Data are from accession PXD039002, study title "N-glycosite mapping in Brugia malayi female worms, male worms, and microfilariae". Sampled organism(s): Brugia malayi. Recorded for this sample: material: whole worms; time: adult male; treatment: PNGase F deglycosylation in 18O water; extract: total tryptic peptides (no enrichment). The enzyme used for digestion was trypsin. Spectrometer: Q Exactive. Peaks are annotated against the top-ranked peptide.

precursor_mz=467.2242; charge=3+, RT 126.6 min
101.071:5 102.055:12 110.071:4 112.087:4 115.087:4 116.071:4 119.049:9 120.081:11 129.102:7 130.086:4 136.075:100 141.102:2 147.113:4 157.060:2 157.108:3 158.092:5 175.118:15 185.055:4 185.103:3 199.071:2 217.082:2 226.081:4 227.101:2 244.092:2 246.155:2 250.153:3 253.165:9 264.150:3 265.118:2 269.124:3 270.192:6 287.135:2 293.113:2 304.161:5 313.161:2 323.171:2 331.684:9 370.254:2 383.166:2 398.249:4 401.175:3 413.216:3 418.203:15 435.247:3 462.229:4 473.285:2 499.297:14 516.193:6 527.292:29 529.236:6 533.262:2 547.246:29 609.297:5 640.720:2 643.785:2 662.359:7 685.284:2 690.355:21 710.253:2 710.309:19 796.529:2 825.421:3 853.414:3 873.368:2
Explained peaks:
mz,ion
175.118,y(1)
304.161,y(2)
418.203,y(3)
547.246,y(4)
710.309,y(5)
873.368,y(6)
643.785,y(9)++
270.192,b(2)
398.249,b(3)
527.292,b(4)
264.150,b(4)++
690.355,b(5)
853.414,b(6)
157.108,y(1)-H2O
158.092,y(1)-NH3
287.135,y(2)-NH3
401.175,y(3)-NH3
529.236,y(4)-H2O
265.118,y(4)-H2O++
253.165,b(2)-NH3
370.254,a(3)
499.297,a(4)
662.359,a(5)
825.421,a(6)
226.081,EN-H2O internal
244.092,EN internal
293.113,EY internal
101.071,immonium Q
102.055,immonium E
112.087,immonium R-NH3
136.075,immonium Y
Best candidate: IRQEYYENER (99%)
Mods: none
Mass error: -1.4 ppm
Explained intensity: 74%
Cleavages seen: 9 of 9
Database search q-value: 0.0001
Order not fixed by the main ion series: none